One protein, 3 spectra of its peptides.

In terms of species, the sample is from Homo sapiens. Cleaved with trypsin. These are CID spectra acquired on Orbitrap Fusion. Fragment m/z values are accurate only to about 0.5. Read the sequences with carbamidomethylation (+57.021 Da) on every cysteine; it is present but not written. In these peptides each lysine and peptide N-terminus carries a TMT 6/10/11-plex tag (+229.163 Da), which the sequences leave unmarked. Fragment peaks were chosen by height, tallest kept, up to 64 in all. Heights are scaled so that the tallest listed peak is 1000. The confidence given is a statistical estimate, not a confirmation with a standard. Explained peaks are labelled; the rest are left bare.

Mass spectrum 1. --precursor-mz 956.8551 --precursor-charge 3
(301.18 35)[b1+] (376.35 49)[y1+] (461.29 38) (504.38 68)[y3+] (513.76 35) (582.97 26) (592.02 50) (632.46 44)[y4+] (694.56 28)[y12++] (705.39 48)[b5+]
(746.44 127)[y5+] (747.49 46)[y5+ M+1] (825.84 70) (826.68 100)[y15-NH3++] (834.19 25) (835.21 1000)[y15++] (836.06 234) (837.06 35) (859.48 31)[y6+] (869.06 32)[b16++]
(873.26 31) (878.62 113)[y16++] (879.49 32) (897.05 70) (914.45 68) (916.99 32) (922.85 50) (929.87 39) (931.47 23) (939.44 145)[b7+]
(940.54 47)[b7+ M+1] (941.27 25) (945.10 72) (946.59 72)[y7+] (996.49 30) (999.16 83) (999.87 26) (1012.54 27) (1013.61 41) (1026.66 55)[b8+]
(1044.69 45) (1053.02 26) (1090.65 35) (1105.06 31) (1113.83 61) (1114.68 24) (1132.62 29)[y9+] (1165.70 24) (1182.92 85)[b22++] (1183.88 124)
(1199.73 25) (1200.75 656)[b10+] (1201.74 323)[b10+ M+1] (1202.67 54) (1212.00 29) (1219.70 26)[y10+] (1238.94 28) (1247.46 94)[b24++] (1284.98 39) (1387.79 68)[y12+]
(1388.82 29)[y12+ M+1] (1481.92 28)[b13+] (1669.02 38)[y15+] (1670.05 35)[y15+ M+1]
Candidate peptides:
  APPPLSFSSSPPSPASSVSLNQGAK, 0.99

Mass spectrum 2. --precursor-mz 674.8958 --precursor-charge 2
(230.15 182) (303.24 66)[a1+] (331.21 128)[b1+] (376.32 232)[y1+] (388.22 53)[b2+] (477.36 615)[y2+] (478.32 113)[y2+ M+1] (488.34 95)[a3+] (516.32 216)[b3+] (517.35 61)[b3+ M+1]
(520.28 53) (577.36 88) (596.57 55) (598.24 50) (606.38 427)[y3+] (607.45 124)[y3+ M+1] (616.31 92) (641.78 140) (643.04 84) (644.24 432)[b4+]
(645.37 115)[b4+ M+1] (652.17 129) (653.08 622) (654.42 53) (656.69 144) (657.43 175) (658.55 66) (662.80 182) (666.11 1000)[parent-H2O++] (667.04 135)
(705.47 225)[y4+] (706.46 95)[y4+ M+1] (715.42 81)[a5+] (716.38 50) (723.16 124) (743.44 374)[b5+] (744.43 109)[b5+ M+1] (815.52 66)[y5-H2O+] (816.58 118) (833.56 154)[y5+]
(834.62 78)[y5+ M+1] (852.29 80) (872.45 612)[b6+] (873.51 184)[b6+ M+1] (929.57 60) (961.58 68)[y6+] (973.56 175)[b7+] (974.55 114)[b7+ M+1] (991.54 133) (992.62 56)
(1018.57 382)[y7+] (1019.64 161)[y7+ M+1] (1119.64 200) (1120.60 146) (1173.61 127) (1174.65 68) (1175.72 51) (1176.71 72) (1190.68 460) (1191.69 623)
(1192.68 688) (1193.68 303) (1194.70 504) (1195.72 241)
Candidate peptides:
  TGQQVETK, 0.99

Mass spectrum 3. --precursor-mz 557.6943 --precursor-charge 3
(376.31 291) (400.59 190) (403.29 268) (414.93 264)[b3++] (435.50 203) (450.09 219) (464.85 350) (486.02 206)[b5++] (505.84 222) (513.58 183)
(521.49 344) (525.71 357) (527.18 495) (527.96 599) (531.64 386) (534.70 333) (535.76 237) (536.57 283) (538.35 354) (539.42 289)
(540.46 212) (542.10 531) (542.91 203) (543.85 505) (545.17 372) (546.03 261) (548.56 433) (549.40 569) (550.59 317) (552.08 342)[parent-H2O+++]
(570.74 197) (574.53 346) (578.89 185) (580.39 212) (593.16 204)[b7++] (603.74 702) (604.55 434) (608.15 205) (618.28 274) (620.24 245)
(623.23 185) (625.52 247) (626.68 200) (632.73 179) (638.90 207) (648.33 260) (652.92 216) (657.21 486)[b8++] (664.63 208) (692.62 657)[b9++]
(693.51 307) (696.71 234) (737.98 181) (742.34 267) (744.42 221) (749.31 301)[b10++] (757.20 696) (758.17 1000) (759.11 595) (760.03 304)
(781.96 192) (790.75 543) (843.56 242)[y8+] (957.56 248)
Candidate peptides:
  KQLAALTQAIR, 0.95

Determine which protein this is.
Sickle tail protein homolog (KIAA1217, Q5T5P2).